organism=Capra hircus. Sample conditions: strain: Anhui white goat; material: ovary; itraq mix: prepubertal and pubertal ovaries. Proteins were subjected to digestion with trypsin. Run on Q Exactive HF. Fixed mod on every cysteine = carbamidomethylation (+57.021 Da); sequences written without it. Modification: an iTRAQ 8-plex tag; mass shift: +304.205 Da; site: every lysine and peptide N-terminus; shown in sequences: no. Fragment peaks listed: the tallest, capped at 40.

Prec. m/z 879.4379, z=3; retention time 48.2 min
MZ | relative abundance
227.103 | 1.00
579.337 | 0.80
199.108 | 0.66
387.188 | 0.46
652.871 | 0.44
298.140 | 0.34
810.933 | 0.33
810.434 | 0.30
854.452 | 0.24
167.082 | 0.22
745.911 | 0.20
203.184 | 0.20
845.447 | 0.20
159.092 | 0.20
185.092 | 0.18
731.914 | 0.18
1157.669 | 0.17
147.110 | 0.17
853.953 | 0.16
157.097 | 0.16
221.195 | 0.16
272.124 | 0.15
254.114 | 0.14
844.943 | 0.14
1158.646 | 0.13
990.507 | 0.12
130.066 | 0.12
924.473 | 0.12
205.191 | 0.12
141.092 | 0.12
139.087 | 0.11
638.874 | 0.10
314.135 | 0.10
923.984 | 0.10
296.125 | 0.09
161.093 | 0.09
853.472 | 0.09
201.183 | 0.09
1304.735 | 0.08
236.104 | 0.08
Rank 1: GKFTDFWESASNPSSPEAA, high
Elemental formula: C104[13C]14H174N28[15N]2O38
Monoisotopic mass: 2635.3016 Da
Bond coverage: 7 of 18
Protein match: Apolipoprotein C-III (APOC3, A0A452EM11)
Position in protein: 79-97
Species: Capra hircus
Neutral mass: 2635.292 Da
Order not shown by the fragments: G1-D5, A10-S15, P16-E17
What each peak is:
| m/z | ion |
|---|---|
| 227.103 | internal-PE |
| 579.337 | b5²⁺ |
| 199.108 | internal-PE-CO |
| 387.188 | y4 |
| 652.871 | b6²⁺ |
| 298.140 | internal-PEA |
| 810.933 | b8²⁺ iso1 |
| 810.434 | b8²⁺ |
| 854.452 | b9²⁺ iso1 |
| 167.082 | internal-PS-H2O |
| 745.911 | b7²⁺ |
| 845.447 | b9-H2O²⁺ iso1 |
| 159.092 | imm W |
| 185.092 | internal-PS |
| 1157.669 | b5 |
| 853.953 | b9²⁺ |
| 157.097 | internal-PS-CO |
| 272.124 | y3-H2O |
| 844.943 | b9-H2O²⁺ |
| 924.473 | b11-NH3²⁺ |
| 314.135 | internal-SPE |
| 923.984 | b11-H2O²⁺ |
| 161.093 | y2 |
| 1304.735 | b6 |